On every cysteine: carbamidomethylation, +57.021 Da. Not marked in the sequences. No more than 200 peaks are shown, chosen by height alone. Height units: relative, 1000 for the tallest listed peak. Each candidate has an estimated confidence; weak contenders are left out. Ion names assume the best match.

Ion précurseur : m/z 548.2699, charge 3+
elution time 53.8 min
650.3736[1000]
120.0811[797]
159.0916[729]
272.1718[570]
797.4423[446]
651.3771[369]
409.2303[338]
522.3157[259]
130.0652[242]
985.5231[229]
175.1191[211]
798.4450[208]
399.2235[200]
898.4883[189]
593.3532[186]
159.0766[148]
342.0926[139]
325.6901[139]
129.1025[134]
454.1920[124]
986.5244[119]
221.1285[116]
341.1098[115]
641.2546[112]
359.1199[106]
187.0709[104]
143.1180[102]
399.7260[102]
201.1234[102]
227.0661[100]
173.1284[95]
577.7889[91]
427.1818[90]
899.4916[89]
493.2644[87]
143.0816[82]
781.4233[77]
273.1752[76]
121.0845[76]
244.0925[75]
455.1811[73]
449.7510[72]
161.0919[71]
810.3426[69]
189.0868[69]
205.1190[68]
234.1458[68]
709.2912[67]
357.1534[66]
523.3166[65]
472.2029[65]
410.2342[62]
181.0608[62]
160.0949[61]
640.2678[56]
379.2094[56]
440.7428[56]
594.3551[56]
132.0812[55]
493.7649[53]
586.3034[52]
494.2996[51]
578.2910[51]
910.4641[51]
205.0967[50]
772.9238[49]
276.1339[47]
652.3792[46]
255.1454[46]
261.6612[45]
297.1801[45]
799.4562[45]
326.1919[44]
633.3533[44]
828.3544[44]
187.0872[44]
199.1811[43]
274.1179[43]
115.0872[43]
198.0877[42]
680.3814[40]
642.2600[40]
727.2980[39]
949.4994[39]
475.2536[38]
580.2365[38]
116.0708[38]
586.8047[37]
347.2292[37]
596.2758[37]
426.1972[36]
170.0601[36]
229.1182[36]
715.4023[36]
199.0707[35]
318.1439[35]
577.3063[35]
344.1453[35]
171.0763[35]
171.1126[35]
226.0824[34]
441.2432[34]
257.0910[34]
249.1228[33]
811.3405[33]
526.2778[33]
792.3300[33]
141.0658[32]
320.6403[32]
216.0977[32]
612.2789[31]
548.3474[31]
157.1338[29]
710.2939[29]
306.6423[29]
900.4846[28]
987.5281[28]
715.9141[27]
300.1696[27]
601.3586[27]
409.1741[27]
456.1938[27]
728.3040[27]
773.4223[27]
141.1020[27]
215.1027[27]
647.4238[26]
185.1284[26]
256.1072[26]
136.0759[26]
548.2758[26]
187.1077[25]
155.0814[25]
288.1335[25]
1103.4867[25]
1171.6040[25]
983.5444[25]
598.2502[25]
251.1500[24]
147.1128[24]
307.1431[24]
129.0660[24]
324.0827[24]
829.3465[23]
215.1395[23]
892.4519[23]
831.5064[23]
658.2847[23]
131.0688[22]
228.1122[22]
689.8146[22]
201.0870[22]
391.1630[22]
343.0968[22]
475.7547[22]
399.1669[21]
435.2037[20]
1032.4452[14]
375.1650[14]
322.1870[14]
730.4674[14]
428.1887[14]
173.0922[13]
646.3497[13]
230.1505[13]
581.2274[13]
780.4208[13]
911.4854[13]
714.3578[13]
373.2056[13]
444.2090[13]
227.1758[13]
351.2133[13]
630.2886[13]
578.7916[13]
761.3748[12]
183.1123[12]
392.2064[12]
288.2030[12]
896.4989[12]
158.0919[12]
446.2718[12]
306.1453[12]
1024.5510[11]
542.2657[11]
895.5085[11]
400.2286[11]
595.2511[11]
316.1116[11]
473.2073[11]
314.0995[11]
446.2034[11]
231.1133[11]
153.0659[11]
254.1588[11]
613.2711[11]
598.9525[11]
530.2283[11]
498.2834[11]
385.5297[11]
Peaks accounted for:
175.1191	y1
272.1718	y2
409.2303	y3
205.1190	y3^2
522.3157	y4
261.6612	y4^2
593.3532	y5
297.1801	y5^2
650.3736	y6
325.6901	y6^2
797.4423	y7
399.2235	y7^2
898.4883	y8
449.7510	y8^2
985.5231	y9
493.2644	y9^2
1171.6040	y10
586.3034	y10^2
244.0925	b2
359.1199	b3
472.2029	b4
658.2847	b5
158.0919	y1-17
254.1588	y2-18
255.1454	y2-17
392.2064	y3-17
633.3533	y6-17
780.4208	y7-17
440.7428	y8-18^2
577.7889	y10-17^2
226.0824	b2-18
227.0661	b2-17
341.1098	b3-18
342.0926	b3-17
454.1920	b4-18
455.1811	b4-17
640.2678	b5-18
641.2546	b5-17
727.2980	b6-18
828.3544	b7-18
1032.4452	b9-18
1103.4867	b10-18
216.0977	a2
444.2090	a4
630.2886	a5
542.2657	p-18^3
129.0660	int(GA)
157.1338	int(AL-28)
161.0919	int(ST-28)
171.0763	int(ST-18)
185.1284	int(AL)
189.0868	int(ST)
201.1234	int(DL-28)
205.0967	int(FG)
221.1285	int(TF-28)
229.1182	int(DL)
231.1133	int(TF-18)
249.1228	int(TF)
251.1500	int(LH)
256.1072	int(WS-18)
274.1179	int(WS)
276.1339	int(FGA)
288.1335	int(TFG-18)
300.1696	int(LW)
306.1453	int(TFG)
322.1870	int(ALH)
344.1453	int(DDL)
357.1534	int(WST-18)
375.1650	int(WST)
379.2094	int(GALH)
530.2283	int(DDLW)
120.0811	Imm-F
159.0916	Imm-W
121.0845	Imm-F+i
160.0949	Imm-W+i
273.1752	y2+i
326.1919	y6^2+i
343.0968	b3-17+i
399.7260	y7^2+i
400.2286	y7^2+2i
410.2342	y3+i
441.2432	y8-18^2+i
473.2073	b4+i
493.7649	y9^2+i
523.3166	y4+i
578.2910	y10-17^2+i
578.7916	y10-17^2+2i
586.8047	y10^2+i
594.3551	y5+i
642.2600	b5-17+i
651.3771	y6+i
652.3792	y6+2i
728.3040	b6-18+i
798.4450	y7+i
899.4916	y8+i
986.5244	y9+i
987.5281	y9+2i
Peptide: QDDLWSTFGALHPR, very high, 99%
Theoretical neutral mass: 1641.7900 Da; Backbone bonds with an ion: 12 of 13; Source protein: 3'-phosphate/5'-hydroxy nucleic acid ligase (FRAAL4283, Q0RHU8); Residues: 125-138; Neutral mass: 1641.788 Da

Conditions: The sample material stems from Frankia alni ACN14a. Sample details: strain: ACN14a. Enzyme used for proteolysis: trypsin. MS instrument: Q Exactive.